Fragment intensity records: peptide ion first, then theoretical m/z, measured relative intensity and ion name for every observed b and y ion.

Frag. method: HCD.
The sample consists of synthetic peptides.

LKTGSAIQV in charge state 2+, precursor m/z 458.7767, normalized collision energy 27
118.086 330 y(1)
242.186 280 b(2)
246.145 420 y(2)
279.666 40 b(6)^2
336.208 130 b(7)^2
343.234 30 b(3)
359.229 50 y(3)
400.237 220 b(8)^2
402.235 100 y(8)^2
487.287 50 b(5)
558.325 819 b(6)
671.409 999 b(7)
675.367 120 y(7)
799.467 400 b(8)
803.462 80 y(8)

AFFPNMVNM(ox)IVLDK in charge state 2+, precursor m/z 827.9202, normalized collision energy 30
147.113 90 y(1)
219.113 490 b(2)
262.140 170 y(2)
366.181 80 b(3)
375.224 220 y(3)
474.292 100 y(4)
587.376 30 y(5)
596.807 30 y(10)^2
645.333 999 y(11)^2
708.317 30 b(6)
718.867 360 y(12)^2
734.412 40 y(6)
848.455 250 y(7)
947.523 210 y(8)
1078.563 170 y(9)
1192.606 150 y(10)
1289.659 500 y(11)
1436.728 30 y(12)

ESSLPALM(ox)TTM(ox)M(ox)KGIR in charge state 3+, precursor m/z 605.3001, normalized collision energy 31
175.119 77 y(1)
217.082 51 b(2)
304.114 90 b(3)
345.224 64 y(3)
473.319 13 y(4)
485.246 38 y(8)^2
558.764 64 y(9)^2
615.306 166 y(10)^2
620.355 26 y(5)
650.825 141 y(11)^2
699.351 999 y(12)^2
755.893 38 y(13)^2
767.390 77 y(6)
799.409 38 y(14)^2
868.438 38 y(7)
969.486 90 y(8)
1116.521 38 y(9)

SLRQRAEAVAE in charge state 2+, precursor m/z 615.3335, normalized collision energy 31
148.060 221 y(1)
201.123 58 b(2)
219.098 627 y(2)
318.166 93 y(3)
321.196 105 b(5)^2
356.714 70 b(6)^2
357.224 163 b(3)
389.203 35 y(4)
421.236 697 b(7)^2
456.754 267 b(8)^2
485.283 105 b(4)
506.288 569 b(9)^2
515.275 105 y(9)^2
541.807 999 b(10)^2
571.817 46 y(10)^2
641.384 70 b(5)
745.384 46 y(7)
873.442 128 y(8)
1011.569 23 b(9)

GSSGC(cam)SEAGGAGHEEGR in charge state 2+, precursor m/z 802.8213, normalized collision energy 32
145.061 30 b(2)
175.119 70 y(1)
232.140 270 y(2)
289.114 20 b(4)
361.183 200 y(3)
435.197 30 y(9)^2
449.145 40 b(5)
470.715 30 y(10)^2
490.226 230 y(4)
535.237 30 y(11)^2
578.753 100 y(12)^2
627.284 140 y(5)
658.768 130 y(13)^2
684.306 310 y(6)
687.279 220 y(14)^2
730.795 280 y(15)^2
736.257 30 b(8)
755.343 180 y(7)
812.365 290 y(8)
869.386 999 y(9)
940.423 959 y(10)
1069.466 320 y(11)
1115.417 40 b(13)
1156.498 470 y(12)
1244.460 40 b(14)
1316.528 100 y(13)
1373.550 90 y(14)

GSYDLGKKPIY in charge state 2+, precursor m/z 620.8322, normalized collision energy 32
145.061 300 b(2)
182.081 230 y(1)
295.165 150 y(2)
308.124 150 b(3)
392.218 799 y(3)
423.151 729 b(4)
467.274 260 y(8)^2
473.753 170 b(9)^2
520.313 490 y(4)
536.235 250 b(5)
548.805 230 y(9)^2
648.408 220 y(5)
705.429 999 y(6)
818.513 340 y(7)
849.446 230 b(8)
933.540 420 y(8)